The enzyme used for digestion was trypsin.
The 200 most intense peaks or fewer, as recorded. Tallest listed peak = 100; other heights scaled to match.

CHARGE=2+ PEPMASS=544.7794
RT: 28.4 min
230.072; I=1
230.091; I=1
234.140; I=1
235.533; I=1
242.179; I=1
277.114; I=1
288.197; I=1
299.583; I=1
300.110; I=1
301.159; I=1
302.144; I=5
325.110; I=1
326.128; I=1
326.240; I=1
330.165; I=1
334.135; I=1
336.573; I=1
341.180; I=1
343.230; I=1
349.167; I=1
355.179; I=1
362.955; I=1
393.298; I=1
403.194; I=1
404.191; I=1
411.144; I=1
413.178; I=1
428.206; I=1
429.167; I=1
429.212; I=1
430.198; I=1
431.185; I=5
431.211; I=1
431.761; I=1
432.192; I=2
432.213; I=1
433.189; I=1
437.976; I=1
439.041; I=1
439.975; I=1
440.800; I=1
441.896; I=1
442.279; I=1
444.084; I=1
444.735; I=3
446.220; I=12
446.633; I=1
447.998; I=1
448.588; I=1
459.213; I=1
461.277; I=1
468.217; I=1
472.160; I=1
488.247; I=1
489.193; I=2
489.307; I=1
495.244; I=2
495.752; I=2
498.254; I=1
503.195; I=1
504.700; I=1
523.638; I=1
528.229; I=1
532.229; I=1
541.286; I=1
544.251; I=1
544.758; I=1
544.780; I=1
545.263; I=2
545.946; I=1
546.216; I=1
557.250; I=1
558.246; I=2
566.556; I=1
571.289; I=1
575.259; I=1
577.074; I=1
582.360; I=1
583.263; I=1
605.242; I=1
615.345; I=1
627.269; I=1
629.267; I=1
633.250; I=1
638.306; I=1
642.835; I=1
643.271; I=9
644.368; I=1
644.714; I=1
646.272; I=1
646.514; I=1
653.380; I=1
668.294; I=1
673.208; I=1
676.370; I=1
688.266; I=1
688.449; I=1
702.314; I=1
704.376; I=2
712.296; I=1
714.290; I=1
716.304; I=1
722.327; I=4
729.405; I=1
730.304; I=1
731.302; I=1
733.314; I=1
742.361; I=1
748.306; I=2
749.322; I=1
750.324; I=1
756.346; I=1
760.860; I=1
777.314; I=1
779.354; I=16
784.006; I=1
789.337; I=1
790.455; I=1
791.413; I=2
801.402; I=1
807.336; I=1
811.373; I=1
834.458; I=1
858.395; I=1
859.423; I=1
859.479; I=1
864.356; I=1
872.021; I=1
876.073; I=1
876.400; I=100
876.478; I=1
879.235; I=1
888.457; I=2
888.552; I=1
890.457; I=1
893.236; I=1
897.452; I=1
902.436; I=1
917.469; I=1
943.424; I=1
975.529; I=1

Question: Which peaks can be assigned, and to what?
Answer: 234.140 y(2) | 277.114 int(FE) | 302.144 int(PGF) | 334.135 int(GFE) | 349.167 y(3) | 428.206 y(4)-H2O | 429.212 y(4)-H2O 13C | 431.185 int(PGFE) | 432.192 int(PGFE) 13C | 446.220 y(4) | 489.193 int(FEPD) | 495.244 y(9)^2 | 544.780 precursor^2 | 557.250 y(5)-H2O | 575.259 y(5) | 722.327 y(6) | 779.354 y(7) | 858.395 y(8)-H2O | 876.400 y(8)

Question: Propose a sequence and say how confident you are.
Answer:
1. VLPGFEPDSK	confident, 99%